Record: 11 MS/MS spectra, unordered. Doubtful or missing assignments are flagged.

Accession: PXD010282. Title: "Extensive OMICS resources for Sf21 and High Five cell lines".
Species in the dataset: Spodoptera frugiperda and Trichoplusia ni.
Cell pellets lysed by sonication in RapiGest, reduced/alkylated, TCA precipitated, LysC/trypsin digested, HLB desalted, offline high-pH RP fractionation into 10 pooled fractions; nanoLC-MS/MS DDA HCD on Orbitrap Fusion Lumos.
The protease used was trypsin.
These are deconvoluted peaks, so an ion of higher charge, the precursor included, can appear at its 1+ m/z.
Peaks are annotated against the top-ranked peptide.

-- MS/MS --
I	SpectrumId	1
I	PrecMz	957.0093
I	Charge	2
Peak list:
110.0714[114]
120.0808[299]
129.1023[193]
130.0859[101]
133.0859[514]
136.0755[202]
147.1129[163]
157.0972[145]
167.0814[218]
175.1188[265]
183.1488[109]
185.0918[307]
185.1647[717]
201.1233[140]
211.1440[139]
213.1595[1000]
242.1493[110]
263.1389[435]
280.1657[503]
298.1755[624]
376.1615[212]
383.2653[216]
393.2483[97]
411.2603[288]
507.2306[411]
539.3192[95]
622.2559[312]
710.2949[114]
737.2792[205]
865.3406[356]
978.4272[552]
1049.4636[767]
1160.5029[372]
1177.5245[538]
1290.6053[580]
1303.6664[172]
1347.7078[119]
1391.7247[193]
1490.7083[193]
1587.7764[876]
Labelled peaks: 175.1188: y1; 507.2306: y3; 622.2559: y4; 737.2792: y5; 865.3406: y6; 978.4272: y7; 1049.4636: y8; 1177.5245: y9; 1290.6053: y10; 1490.7083: y12; 1587.7764: y13; 213.1595: b2; 376.1615: y2-NH3; 1160.5029: y9-NH3; 185.1647: a2; 157.0972: int. PS-CO; 167.0814: int. PS-H2O; 183.1488: int. LP-CO; 185.0918: int. PS; 201.1233: int. SL; 211.1440: int. LP; 242.1493: int. LQ; 280.1657: int. LPS-H2O; 298.1755: int. LPS; 411.2603: int. LPSL; 539.3192: int. PSLLQ
Putative IDs:
#1 LVLPSLLQALQDDNW[+31.9898]R | 0.90
Formula: C85H137N23O27
Matched intensity: 77%
Cleavages seen: 12 of 15
Observed mass: 1912.004 Da
Residues whose order the peaks leave open: L1-V2, S5-L6, N14-W15

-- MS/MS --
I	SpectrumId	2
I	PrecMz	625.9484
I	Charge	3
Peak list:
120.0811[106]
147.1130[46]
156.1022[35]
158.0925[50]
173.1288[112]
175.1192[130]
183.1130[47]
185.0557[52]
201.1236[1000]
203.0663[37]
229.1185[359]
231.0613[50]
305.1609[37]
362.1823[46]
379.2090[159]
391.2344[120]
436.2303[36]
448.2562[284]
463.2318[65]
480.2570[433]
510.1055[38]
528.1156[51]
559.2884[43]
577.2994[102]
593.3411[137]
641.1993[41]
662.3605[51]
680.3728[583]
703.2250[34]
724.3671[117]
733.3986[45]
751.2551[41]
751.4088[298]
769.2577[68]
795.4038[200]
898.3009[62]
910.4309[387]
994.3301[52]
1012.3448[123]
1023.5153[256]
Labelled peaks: 175.1192: y1; 379.2090: y3; 480.2570: y4; 593.3411: y5; 680.3728: y6; 751.4088: y7; 231.0613: b2; 528.1156: b5; 641.1993: b6; 769.2577: b7; 898.3009: b8; 1012.3448: b9; 158.0925: y1-NH3; 305.1609: y2-NH3; 362.1823: y3-NH3; 463.2318: y4-NH3; 662.3605: y6-H2O; 733.3986: y7-H2O; 510.1055: b5-H2O; 751.2551: b7-H2O; 994.3301: b9-H2O; 203.0663: a2; 173.1288: int. SI-CO; 183.1130: int. SI-H2O; 201.1236: int. SI; 120.0811: imm F
Putative IDs:
#1 DDGSEIQENLASITGFR, carrying an aluminium ion in place of three protons (+23.958 Da) at an undetermined site | 0.90
Taxon: Spodoptera frugiperda
Observed mass: 1874.823 Da

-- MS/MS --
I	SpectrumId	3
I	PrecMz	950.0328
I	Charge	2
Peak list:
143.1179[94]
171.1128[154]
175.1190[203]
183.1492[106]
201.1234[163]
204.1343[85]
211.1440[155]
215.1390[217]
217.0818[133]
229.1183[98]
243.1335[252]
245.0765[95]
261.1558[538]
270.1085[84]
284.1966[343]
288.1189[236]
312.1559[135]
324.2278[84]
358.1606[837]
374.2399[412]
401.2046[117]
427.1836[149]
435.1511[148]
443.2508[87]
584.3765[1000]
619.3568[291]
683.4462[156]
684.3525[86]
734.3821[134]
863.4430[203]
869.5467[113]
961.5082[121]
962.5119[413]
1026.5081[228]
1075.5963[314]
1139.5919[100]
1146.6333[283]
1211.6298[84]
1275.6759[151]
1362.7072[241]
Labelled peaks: 204.1343: y2; 261.1558: y3; 374.2399: y4; 584.3765: y6; 683.4462: y7; 869.5467: y9; 171.1128: b2; 284.1966: b3; 143.1179: a2; 270.1085: int. ASE-H2O; 288.1189: int. ASE; 324.2278: int. PII; 401.2046: int. LASE; 435.1511: int. SEW[+31.9898]
Putative IDs:
#1 GLLASEW[+31.9898]IQSVVPIIGGK | 0.35
Observed mass: 1898.051 Da

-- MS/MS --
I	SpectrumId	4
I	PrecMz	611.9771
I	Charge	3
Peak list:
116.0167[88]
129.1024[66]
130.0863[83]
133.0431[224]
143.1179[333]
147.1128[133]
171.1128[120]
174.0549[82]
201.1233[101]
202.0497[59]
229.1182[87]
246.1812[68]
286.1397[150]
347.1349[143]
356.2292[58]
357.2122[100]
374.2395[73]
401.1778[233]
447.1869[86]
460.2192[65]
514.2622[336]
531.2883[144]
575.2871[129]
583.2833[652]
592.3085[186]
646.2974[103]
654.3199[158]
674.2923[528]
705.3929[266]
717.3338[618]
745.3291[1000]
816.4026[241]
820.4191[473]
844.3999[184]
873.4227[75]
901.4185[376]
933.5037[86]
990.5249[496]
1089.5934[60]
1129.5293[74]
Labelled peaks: 147.1128: y1; 246.1812: y2; 374.2395: y3; 592.3085: y4; 705.3929: y5; 820.4191: y6; 933.5037: y7; 990.5249: y8; 1089.5934: y9; 401.1778: b3; 514.2622: b4; 674.2923: b5; 745.3291: b6; 844.3999: b7; 901.4185: b8; 1129.5293: b10; 129.1024: y1-H2O; 130.0863: y1-NH3; 356.2292: y3-H2O; 357.2122: y3-NH3; 575.2871: y4-NH3; 646.2974: a5; 717.3338: a6; 816.4026: a7; 873.4227: a8; 143.1179: int. AV-CO; 171.1128: int. AV; 201.1233: int. LD-CO; 229.1182: int. LD; 286.1397: int. GLD; 347.1349: int. W[+31.9898]Q; 447.1869: int. DLW[+31.9898]; 460.2192: int. LW[+31.9898]Q; 133.0431: imm C(cam)
Putative IDs:
#1 RDELC[+57.0215]AVGLDLW[+31.9898]QVK | 0.90
Formula: C79H128N22O26S
Matched intensity: 86%
Cleavages seen: 12 of 14
Taxon: Spodoptera frugiperda
Observed mass: 1832.909 Da
Residues whose order the peaks leave open: R1-E3

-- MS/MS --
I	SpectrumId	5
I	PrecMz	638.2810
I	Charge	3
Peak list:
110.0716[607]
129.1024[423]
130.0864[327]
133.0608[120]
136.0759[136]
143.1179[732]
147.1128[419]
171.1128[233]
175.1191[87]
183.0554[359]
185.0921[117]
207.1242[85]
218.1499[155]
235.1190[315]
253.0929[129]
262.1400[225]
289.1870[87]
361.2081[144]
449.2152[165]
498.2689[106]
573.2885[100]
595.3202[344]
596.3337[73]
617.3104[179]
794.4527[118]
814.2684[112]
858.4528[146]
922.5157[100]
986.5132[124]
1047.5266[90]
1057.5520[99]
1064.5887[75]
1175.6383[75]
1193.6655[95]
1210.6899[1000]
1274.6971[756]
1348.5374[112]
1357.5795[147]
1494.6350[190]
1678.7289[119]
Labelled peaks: 147.1128: y1; 262.1400: y2; 361.2081: y3; 498.2689: y4; 595.3202: y5; 1357.5795: y10; 1494.6350: y11; 171.1128: b2; 129.1024: y1-H2O; 130.0864: y1-NH3; 1678.7289: y13-CH4SO; 143.1179: a2; 449.2152: int. PHVD; 110.0716: imm H; 136.0759: imm Y
Putative IDs:
#1 AVTM[+15.9949]HDEYW[+31.9898]HPHVDK | 0.80
Observed mass: 1911.821 Da

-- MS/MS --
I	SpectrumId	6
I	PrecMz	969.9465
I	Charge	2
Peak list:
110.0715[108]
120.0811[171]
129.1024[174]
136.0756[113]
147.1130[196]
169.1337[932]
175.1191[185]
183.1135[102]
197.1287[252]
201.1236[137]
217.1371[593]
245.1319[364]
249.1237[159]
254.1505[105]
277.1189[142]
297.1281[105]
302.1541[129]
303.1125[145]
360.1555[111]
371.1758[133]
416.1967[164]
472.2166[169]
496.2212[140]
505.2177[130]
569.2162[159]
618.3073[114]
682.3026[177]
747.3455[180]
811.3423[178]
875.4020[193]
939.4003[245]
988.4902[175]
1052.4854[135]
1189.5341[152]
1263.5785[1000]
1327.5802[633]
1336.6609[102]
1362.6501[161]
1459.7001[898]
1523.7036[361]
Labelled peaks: 175.1191: y1; 569.2162: y4; 682.3026: y5; 811.3423: y6; 939.4003: y7; 1052.4854: y8; 1327.5802: y10; 1523.7036: y12; 245.1319: b2; 302.1541: b3; 416.1967: b4; 505.2177: y4-CH4SO; 618.3073: y5-CH4SO; 747.3455: y6-CH4SO; 875.4020: y7-CH4SO; 988.4902: y8-CH4SO; 1263.5785: y10-CH4SO; 1362.6501: y11-CH4SO; 1459.7001: y12-CH4SO; 496.2212: b5-NH3; 217.1371: a2; 254.1505: int. PVG; 303.1125: int. MGN; 472.2166: int. PVGW[+31.9898]
Putative IDs:
#1 LMGNPVGW[+31.9898]LQELC[+57.0215]M[+15.9949]SR | 0.90
Formula: C81H131N23O26S3
Matched intensity: 69%
Cleavages seen: 10 of 15
Observed mass: 1937.878 Da
Residues whose order the peaks leave open: L1-M2, P5-V6, G7-W8, C13-S15

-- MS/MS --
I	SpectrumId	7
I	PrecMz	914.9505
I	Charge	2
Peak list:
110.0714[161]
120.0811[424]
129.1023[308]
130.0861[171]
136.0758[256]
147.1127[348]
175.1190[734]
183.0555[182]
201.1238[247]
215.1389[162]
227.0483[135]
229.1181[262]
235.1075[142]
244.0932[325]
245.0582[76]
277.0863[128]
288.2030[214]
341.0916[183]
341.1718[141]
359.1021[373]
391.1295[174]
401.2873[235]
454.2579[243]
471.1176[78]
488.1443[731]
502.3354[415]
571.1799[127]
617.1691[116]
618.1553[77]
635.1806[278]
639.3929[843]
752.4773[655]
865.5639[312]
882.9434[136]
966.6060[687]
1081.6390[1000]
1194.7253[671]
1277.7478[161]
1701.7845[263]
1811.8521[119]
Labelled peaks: 175.1190: y1; 288.2030: y2; 401.2873: y3; 502.3354: y4; 639.3929: y5; 752.4773: y6; 865.5639: y7; 966.6060: y8; 1081.6390: y9; 1194.7253: y10; 245.0582: b2; 359.1021: b3; 488.1443: b4; 635.1806: b5; 227.0483: b2-H2O; 341.0916: b3-H2O; 471.1176: b4-NH3; 571.1799: b5-CH4SO; 617.1691: b5-H2O; 618.1553: b5-NH3; 201.1238: int. LD-CO; 215.1389: int. TL; 229.1181: int. LD; 244.0932: int. NE; 277.0863: int. EM[+15.9949]; 391.1295: int. NEM[+15.9949]; 110.0714: imm H
Putative IDs:
#1 C[+39.9949]TNEM[+15.9949]LDTLLHTLIR | 0.75
Observed mass: 1827.886 Da

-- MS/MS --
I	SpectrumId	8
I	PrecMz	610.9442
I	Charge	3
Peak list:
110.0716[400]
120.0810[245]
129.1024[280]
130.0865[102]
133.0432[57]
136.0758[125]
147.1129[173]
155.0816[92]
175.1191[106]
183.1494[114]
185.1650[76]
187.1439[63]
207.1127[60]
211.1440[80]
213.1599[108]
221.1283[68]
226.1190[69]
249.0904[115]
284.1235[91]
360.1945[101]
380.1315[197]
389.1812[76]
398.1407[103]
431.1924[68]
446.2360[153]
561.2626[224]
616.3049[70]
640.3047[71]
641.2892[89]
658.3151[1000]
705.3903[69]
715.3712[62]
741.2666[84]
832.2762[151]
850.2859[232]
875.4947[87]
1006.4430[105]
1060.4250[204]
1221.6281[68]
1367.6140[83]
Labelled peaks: 147.1129: y1; 446.2360: y4; 561.2626: y5; 658.3151: y6; 850.2859: b7; 1060.4250: b9; 129.1024: y1-H2O; 130.0865: y1-NH3; 641.2892: y6-NH3; 226.1190: b2-H2O; 832.2762: b7-H2O; 183.1494: int. PL-CO; 211.1440: int. PL; 133.0432: imm C(cam)
Putative IDs:
#1 KDDEDC[+57.0215]SPLLPN[+0.9840]NNAK | 0.80
Observed mass: 1829.811 Da

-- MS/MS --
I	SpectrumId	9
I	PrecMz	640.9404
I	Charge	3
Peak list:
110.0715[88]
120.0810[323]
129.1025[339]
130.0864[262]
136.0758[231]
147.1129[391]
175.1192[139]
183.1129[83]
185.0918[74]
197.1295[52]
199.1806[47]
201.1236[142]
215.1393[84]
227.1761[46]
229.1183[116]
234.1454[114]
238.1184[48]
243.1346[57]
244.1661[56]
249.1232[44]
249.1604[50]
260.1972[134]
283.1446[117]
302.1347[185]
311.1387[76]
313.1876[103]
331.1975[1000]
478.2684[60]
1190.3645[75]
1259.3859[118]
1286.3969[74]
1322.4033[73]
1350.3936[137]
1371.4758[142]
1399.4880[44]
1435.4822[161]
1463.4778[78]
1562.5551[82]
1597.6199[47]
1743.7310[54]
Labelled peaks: 147.1129: y1; 260.1972: y2; 229.1183: b2; 1190.3645: b10; 1350.3936: b11; 1463.4778: b12; 1562.5551: b13; 129.1025: y1-H2O; 130.0864: y1-NH3; 1743.7310: y15-CH4SO; 1286.3969: b11-CH4SO; 1399.4880: b12-CH4SO; 1597.6199: b14-CH4SO; 201.1236: a2; 1322.4033: a11; 1435.4822: a12
Putative IDs:
#1 LDEMANEM[+15.9949]SDC[+57.0215]IVVLK and a calcium ion in place of two protons (+37.947 Da), position not fixed by the fragments | 0.25
#2 LDEM[+15.9949]ANEMSDC[+57.0215]IVVLK with a calcium ion in place of two protons (+37.947 Da) (unlocalised) | 0.15
Observed mass: 1919.799 Da

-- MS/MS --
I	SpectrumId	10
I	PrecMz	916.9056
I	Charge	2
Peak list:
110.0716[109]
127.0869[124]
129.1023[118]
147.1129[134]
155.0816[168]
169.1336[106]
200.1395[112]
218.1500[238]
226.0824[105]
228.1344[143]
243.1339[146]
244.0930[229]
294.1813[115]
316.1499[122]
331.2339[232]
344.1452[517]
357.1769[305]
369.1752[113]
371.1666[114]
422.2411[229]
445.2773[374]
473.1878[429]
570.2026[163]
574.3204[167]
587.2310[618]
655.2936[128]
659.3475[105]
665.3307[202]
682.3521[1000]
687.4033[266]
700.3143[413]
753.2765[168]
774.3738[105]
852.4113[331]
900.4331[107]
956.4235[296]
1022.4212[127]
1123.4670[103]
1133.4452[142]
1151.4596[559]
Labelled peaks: 682.3521: y7; 753.2765: b7; 1022.4212: b10; 1151.4596: b11; 244.0930: y3-NH3; 371.1666: y4-H2O; 665.3307: y7-NH3; 1133.4452: b11-H2O; 1123.4670: a11; 294.1813: int. PPV; 422.2411: int. PPVQ; 110.0716: imm H
Putative IDs:
#1 HN[+0.9840]AEGENPTAEPPVQNGA | 0.30
#2 HNAEGEN[+0.9840]PTAEPPVQNGA | 0.25
Observed mass: 1831.797 Da

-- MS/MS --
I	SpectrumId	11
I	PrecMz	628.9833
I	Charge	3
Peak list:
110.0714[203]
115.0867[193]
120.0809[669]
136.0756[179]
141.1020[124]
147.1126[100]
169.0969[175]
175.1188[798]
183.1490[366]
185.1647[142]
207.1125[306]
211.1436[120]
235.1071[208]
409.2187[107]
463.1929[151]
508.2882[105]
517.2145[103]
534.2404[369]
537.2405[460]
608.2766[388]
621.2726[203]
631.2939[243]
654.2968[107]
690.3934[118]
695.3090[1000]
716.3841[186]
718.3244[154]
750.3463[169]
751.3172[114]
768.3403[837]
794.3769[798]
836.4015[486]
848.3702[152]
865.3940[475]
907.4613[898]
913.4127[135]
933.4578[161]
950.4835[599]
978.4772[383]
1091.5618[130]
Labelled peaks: 175.1188: y1; 537.2405: y4; 608.2766: y5; 695.3090: y6; 794.3769: y7; 907.4613: y8; 235.1071: b2; 654.2968: b6; 768.3403: b7; 865.3940: b8; 978.4772: b9; 1091.5618: b10; 463.1929: y3-NH3; 751.3172: b7-NH3; 848.3702: b8-NH3; 207.1125: a2; 950.4835: a9; 183.1490: int. PI-CO; 211.1436: int. PI; 534.2404: int. PNHAN; 631.2939: int. PNHANP; 110.0714: imm H; 120.0809: imm F
Putative IDs:
#1 FSPNHANPIIVSAGW[+3.9949]DR | 0.85
Formula: C84H125N25O25
Matched intensity: 78%
Cleavages seen: 10 of 16
Taxon: Spodoptera frugiperda
Observed mass: 1883.928 Da
Residues whose order the peaks leave open: F1-S2, P3-A6, G14-D16